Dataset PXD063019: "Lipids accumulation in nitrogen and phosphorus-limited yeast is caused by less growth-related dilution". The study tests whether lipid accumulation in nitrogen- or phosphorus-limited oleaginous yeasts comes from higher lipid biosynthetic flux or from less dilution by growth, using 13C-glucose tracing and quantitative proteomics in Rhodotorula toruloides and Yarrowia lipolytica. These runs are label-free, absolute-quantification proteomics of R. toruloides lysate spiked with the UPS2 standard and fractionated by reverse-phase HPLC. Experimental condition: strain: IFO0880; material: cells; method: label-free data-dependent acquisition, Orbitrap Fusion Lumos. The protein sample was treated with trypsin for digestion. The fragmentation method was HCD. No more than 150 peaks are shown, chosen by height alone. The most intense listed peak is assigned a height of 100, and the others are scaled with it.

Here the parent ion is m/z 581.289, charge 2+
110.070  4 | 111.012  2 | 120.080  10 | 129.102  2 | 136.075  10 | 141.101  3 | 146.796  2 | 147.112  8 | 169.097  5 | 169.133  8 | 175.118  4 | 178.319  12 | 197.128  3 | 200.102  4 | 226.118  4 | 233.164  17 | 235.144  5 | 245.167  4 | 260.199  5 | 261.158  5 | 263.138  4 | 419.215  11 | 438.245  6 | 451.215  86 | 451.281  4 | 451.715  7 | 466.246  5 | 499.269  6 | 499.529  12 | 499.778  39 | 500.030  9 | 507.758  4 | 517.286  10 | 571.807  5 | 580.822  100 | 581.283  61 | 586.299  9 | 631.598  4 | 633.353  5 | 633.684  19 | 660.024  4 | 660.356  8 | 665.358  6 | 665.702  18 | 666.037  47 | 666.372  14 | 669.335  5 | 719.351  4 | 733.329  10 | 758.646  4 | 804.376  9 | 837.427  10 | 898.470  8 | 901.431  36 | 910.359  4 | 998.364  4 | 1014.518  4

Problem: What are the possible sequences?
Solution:
1) FLPAM(+15.99)GPQER (almost certain, 99%)

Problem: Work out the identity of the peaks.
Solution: 175.118 [y1]; 586.299 [y5]; 733.329 [y6]; 804.376 [y7]; 901.431 [y8]; 451.215 [y8^2]; 1014.518 [y9]; 507.758 [y9^2]; 261.158 [b2]; 669.335 [y6-CH4SO]; 837.427 [y8-CH4SO]; 419.215 [y8-CH4SO^2]; 233.164 [a2]; 120.080 [imm(F)]; 451.715 [y8^2 iso1]